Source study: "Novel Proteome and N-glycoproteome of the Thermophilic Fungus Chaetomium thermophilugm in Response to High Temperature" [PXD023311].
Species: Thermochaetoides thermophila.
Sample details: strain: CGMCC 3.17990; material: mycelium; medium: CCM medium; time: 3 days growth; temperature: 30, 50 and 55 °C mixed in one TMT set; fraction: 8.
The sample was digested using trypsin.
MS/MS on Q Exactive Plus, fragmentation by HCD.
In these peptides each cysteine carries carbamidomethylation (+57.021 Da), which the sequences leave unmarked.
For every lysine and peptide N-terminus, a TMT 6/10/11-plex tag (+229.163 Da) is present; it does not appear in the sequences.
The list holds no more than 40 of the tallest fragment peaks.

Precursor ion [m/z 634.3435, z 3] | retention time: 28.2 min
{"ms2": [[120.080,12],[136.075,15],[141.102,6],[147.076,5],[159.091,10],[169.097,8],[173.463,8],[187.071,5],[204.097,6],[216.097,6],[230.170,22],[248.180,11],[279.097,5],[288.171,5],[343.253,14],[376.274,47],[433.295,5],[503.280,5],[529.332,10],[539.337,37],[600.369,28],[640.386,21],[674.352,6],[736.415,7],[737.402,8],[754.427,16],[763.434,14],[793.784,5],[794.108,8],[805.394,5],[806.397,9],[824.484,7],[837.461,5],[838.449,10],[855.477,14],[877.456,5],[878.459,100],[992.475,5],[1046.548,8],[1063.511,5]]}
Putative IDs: {"IWAYDPATNTYK": "99%"}
Formula: C84[13C]8H135N17[15N]2O24
Mass error: -2.6 ppm
Protein: Protein transport protein SEC13 (SEC13, G0SA60)
Residues: 196-207
Ion assignments: 878.459: b5, 376.274: y1, 539.337: y2, 600.369: b3, 230.170: intact tag, 640.386: y3, 754.427: y4, 136.075: imm. Y, 855.477: y5, 763.434: b4, 343.253: b1, 529.332: b2, 838.449: y5-NH3, 159.091: imm. W, 1046.548: b7, 169.097: internal PA, 737.402: y4-NH3, 736.415: y4-H2O, 216.097: internal TN, 141.102: internal PA-CO, 837.461: y5-H2O, 279.097: internal YD, 503.280: y7-H2O 2+